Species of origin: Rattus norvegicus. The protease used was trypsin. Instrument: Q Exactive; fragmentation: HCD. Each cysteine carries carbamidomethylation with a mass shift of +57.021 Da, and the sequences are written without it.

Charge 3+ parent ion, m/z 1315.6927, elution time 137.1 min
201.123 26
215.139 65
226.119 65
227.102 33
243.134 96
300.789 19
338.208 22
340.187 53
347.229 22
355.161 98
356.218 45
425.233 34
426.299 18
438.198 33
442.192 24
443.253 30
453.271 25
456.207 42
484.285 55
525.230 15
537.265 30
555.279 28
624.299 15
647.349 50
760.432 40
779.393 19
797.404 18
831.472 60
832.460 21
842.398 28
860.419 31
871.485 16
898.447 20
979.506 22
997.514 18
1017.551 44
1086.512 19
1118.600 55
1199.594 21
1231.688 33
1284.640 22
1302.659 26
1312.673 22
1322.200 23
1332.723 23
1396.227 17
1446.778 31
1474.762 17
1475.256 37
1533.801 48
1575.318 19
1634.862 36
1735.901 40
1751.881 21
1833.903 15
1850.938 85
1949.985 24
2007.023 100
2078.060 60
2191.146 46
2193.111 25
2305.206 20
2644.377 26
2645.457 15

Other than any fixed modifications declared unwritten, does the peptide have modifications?
Modifications to report: none.

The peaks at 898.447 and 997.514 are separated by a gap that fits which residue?
Here the gap is 99.067, a match for valine (V) with its residue mass of 99.068.

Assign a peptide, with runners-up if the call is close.
ELLSPQETVGTFPELILAGVDTTSNTLTWALYHLSK - 0.99

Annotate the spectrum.
- y3, 347.23
- y4, 484.29
- y5, 647.35
- y6, 760.43
- y7, 831.47
- y8, 1017.55
- y9, 1118.60
- y10, 1231.69
- y11, 1332.72
- y12, 1446.78
- y13, 1533.80
- y14, 1634.86
- y15, 1735.90
- y16, 1850.94
- y17, 1949.99
- y18, 2007.02
- y19, 2078.06
- y20, 2191.15
- y24(2+), 1322.20
- y27(2+), 1474.76
- y32(2+), 1751.88
- b2, 243.13
- b3, 356.22
- b4, 443.25
- b7, 797.40
- b8, 898.45
- b9, 997.51
- b12, 1302.66
- y16-NH3, 1833.90
- b3-H2O, 338.21
- b4-H2O, 425.23
- b7-H2O, 779.39
- b9-H2O, 979.51
- b12-H2O, 1284.64
- b21-NH3, 2193.11
- a2, 215.14
- LS internal, 201.12
- PQ internal, 226.12
- PE internal, 227.10
- PEL internal, 340.19
- PQE internal, 355.16
- SPQE internal, 442.19
- PELI internal, 453.27
- PQET internal, 456.21
- PQETV internal, 555.28
- y27(2+) isotope, 1475.26

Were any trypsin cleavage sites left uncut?
Missed cleavages: none.